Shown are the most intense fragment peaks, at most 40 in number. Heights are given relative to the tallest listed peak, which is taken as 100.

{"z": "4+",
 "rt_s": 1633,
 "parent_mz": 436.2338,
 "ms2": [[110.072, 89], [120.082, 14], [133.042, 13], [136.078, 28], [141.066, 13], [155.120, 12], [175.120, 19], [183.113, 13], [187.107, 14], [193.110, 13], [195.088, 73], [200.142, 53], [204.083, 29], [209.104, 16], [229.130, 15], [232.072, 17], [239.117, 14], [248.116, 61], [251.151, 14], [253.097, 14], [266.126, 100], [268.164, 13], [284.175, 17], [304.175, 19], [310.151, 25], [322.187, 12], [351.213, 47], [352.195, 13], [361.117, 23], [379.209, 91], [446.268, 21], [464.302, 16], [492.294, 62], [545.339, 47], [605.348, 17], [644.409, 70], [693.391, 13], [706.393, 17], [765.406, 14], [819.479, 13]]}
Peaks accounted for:
284.175 → y2
605.348 → y5
706.393 → y6
819.479 → y7
195.088 → b2
266.126 → b3
379.209 → b4
492.294 → b5
765.406 → y14-H2O^2
248.116 → b3-H2O
351.213 → a4
464.302 → a5
209.104 → internal-HA
251.151 → internal-LH
310.151 → internal-THA
322.187 → internal-HAL
361.117 → internal-C[+57.0215]AE
110.072 → immonium H
133.042 → immonium C(cam)
Assignment: HGAILAC[+57.0215]AELTHALHK, probability 99%
Formula: C76H124N24O21S; Precursor mass error: -1.9 ppm; Matched intensity: 61%; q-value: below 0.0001; Protein's organism: Oryctolagus cuniculus; Neutral mass: 1740.906 Da; Stretches of unproven order: H1-G2, A6-E9, H12-L14, H15-K16

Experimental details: The sample is from Oryctolagus cuniculus cuniculus. The sample: strain: paternal line R; material: spermatozoa. Protein cleavage by trypsin. Mass spectrometer used: TripleTOF 5600.